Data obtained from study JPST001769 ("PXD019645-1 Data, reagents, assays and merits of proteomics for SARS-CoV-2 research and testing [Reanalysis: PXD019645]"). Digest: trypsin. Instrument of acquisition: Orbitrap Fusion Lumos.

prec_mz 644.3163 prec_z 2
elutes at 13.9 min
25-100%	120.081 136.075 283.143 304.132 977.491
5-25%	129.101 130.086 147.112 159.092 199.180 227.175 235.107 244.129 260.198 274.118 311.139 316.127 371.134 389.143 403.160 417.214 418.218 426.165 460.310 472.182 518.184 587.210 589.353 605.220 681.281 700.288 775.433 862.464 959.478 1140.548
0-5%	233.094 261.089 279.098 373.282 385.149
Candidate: FYDSWESILK - 99%
PTMs: none
Monoisotopic mass: 1286.6183 Da
Error: -0.2 ppm
Matched intensity: 84%
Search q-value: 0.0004
Precursor neutral mass: 1286.618 Da
Fragment matches: y1 +K 147.112 | y2 +L 260.198 | y3 +I 373.282 | y4 +S 460.310 | y5 +E 589.353 | y6 +W 775.433 | y7 +S 862.464 | y8 +D 977.491 | y9 +Y 1140.548 | b2 +FY 311.139 | b3 +D 426.165 | y1-H2O 129.101 | y1-NH3 130.086 | y8-H2O 959.478 | a2 283.143 | int. IL-CO 199.180 | int. IL 227.175 | int. SW 274.118 | int. YD 279.098 | int. WE 316.127 | int. DSW-H2O 371.134 | int. SWE-H2O 385.149 | int. DSW 389.143 | int. SWE 403.160 | int. DSWE 518.184 | imm. F 120.081 | imm. Y 136.075 | imm. W 159.092